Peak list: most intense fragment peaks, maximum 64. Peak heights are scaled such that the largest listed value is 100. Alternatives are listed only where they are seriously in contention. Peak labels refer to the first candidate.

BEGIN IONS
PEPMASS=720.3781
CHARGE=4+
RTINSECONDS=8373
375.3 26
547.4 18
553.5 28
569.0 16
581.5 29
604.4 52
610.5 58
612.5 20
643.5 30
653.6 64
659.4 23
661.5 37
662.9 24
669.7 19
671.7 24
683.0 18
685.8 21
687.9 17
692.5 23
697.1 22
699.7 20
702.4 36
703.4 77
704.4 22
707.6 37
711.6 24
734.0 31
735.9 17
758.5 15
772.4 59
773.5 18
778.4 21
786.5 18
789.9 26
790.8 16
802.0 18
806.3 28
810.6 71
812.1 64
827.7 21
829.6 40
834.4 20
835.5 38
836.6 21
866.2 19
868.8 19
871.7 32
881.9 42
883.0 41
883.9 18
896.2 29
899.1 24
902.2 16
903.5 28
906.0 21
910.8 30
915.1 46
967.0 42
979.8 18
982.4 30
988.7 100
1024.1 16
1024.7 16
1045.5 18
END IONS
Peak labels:
375.3 y3 +TVR
547.4 y5 +TA
661.5 y6 +N
903.5 y8 +LE
553.5 b5
1024.7 b9
669.7 b12^2 +LVT
734.0 b13^2 +E
915.1 b16^2 +FQS
610.5 b16^3
988.7 b17^2 +F
812.1 b21^3
835.5 b22^3 +A
871.7 b15^2 or y15^2
Hits: {"IVPKDERDALVTEFQSFLENTATVR": 0.50, "LVPKDERDALVTEFQSFLENTATVR": 0.50}
Precursor neutral mass: 2877.483 Da

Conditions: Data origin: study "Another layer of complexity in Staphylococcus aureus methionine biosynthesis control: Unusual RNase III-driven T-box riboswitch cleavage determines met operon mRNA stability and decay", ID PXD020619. The origin of the sample is Staphylococcus aureus subsp. aureus str. Newman. The proteins underwent trypsin digestion. Fragmentation type: CID. Fragment masses are of low resolution, good to about 0.5 m/z.